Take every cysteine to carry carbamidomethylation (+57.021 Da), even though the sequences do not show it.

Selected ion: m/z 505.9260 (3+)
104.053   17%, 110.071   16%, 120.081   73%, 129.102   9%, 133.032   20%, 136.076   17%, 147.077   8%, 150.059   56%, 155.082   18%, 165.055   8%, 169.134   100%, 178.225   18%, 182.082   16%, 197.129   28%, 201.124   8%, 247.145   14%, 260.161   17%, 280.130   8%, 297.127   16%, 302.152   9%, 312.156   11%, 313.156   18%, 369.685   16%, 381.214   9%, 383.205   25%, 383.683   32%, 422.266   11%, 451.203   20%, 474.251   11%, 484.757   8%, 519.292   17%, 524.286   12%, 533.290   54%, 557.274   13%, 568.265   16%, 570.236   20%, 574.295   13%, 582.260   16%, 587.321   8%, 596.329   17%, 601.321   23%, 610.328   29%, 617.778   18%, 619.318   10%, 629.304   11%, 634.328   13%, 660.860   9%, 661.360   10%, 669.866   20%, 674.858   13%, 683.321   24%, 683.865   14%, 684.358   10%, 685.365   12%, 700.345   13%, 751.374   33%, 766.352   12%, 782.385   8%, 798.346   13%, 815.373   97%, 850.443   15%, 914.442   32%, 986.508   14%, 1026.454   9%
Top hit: RDTPSKPPSVPGFM (confidence 90%)
Modified residues: none
Molecular formula: C67H106N18O20S
Calculated monoisotopic mass: 1514.7551 Da
Error: +0.7 ppm
Intensity explained: 31%
Cleavages seen: 5 of 13
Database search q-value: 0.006
Order taken from the database: R1-S5, P7-V10, P11-G12
Interpreted peaks:
mz,ion
104.053,immonium M
120.081,immonium F
150.059,y1
297.127,y2
302.152,internal PGF
381.214,internal PPSV
383.205,b7-NH3²⁺
451.203,y4
524.286,b10-H2O²⁺
533.290,b10²⁺
557.274,b5
601.321,b12-H2O²⁺
610.328,b12²⁺
674.858,b13-H2O²⁺
683.865,b13²⁺
685.365,b6

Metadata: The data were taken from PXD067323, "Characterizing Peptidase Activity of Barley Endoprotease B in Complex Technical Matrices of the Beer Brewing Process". The study covers Hordeum vulgare subsp. vulgare and Komagataella phaffii. The peptides were measured without protease digestion. Instrument: Orbitrap Fusion Lumos, HCD.